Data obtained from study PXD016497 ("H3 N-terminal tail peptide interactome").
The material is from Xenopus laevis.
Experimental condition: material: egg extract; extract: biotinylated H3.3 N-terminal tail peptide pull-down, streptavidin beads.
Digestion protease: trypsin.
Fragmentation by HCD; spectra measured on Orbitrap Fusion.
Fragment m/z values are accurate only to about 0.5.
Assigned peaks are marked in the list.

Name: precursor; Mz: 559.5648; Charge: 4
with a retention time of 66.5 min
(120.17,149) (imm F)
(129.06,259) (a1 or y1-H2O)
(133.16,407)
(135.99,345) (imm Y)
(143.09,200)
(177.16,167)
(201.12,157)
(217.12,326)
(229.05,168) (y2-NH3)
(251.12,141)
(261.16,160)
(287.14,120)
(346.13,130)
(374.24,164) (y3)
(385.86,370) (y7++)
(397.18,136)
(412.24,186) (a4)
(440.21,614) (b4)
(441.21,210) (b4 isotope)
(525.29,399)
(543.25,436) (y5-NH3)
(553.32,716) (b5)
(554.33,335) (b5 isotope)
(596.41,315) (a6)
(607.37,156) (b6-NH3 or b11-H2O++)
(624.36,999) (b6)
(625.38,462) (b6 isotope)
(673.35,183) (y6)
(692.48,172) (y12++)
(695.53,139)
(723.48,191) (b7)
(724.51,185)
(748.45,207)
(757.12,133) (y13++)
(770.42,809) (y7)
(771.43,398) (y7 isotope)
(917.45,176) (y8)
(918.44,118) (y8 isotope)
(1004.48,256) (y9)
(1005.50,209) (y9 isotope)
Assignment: RVLAIAVETDYSFPLADKVK (prob. 99%)
Modified residues: none
Monoisotopic mass: 2234.2311 Da
Mass error: -0.4 ppm
Matched intensity: 75%
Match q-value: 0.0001